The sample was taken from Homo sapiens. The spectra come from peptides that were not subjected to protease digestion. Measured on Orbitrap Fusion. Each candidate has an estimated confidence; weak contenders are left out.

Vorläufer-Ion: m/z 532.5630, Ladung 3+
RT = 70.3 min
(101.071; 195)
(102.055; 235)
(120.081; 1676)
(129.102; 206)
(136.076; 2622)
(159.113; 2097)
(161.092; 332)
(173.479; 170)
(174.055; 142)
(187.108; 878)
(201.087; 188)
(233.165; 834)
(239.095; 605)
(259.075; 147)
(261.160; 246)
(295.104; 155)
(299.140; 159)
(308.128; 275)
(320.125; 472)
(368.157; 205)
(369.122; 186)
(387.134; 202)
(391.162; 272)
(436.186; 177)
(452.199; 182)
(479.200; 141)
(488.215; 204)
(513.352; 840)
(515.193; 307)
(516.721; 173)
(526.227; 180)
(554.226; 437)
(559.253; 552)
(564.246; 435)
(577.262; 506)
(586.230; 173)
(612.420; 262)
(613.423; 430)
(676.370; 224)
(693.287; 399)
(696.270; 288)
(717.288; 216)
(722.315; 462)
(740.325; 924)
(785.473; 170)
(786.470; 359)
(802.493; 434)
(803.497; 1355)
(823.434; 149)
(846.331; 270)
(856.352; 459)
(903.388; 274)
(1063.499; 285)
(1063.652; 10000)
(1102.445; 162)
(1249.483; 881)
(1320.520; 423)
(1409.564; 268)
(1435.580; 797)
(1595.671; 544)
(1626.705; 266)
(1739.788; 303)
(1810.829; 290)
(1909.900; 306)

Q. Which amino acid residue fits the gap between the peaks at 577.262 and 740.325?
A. Gap 163.063: tyrosine (Y), residue mass 163.063.

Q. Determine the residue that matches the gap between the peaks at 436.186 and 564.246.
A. The gap equals 128.060 and corresponds to glutamine (Q), which has a residue mass of 128.059.

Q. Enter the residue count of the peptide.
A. Residues: 14.

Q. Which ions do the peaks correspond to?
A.
- y2, 161.09
- y3, 308.13
- y4, 436.19
- y5, 564.25
- y6, 693.29
- y7, 856.35
- y12, 1409.56
- b2, 187.11
- b6, 577.26
- b7, 740.33
- b8, 903.39
- b12, 1435.58
- b5-H2O, 488.22
- b6-H2O, 559.25
- b7-H2O, 722.32
- a2, 159.11
- p, 1595.67
- internal-FGD, 320.13
- internal-FGDA, 391.16
- imm. Q, 101.07
- imm. E, 102.06
- imm. F, 120.08
- imm. Y, 136.08

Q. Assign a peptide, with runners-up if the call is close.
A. SVFGDAYYEQQM[+15.9949]AA
Reliability: 99%

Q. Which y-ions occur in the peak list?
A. y2, y3, y4, y5, y6, y7 and y12.

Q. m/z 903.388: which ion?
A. Peak m/z 903.388 -> b8: the first 8 residues (SVFGDAYY), charge 1+.